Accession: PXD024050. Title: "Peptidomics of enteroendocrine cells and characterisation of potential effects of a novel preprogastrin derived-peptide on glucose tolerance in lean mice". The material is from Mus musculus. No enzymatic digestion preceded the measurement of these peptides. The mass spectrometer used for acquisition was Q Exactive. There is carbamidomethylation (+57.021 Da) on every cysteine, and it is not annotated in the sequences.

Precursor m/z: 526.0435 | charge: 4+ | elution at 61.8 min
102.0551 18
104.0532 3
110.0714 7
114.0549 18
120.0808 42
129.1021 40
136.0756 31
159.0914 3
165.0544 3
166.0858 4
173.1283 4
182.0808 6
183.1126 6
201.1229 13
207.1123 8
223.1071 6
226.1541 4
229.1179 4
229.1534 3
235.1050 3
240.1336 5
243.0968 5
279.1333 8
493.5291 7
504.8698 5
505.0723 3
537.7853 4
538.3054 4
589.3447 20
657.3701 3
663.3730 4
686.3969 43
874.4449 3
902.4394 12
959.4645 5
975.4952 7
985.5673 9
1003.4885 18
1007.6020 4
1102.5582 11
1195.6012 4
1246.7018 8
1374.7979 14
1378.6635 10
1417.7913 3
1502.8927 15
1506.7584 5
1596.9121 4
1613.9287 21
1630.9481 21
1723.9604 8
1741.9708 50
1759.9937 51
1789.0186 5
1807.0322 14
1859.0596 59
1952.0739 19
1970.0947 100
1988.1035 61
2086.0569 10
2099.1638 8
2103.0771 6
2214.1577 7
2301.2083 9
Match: [Acetyl]-AEVEQKKKRTFRKFTY (confidence 99%)
Mods: acetylation on the N-terminus
Molecular formula: C96H153N27O26
Calculated monoisotopic mass: 2100.1480 Da
Mass error: -1.5 ppm
Intensity explained: 59%
Cleavages seen: 8 of 15
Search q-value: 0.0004
Protein match: Small ribosomal subunit protein uS19 (Rps15, P62843)
What each peak is: 102.06 imm E, 114.05 b1, 120.08 imm F, 136.08 imm Y, 182.08 y1, 201.12 int(EV-CO), 229.12 int(EV), 243.10 b2, 663.37 y15^3, 1246.70 y9, 1374.80 y10, 1502.89 y11, 1613.93 y12-NH3, 1630.95 y12, 1741.97 y13-H2O, 1759.99 y13, 1859.06 y14, 1970.09 y15-H2O, 1988.10 y15
Probably mixed in: SRNRTGTETVFEKPKEGPAKSVFG/5 at m/z 525.28, with 223.11 y2, 902.44 b8, 1003.49 b9, 1102.56 b10, 1378.66 b12, 1506.76 b13, 2086.06 b19, 2214.16 b20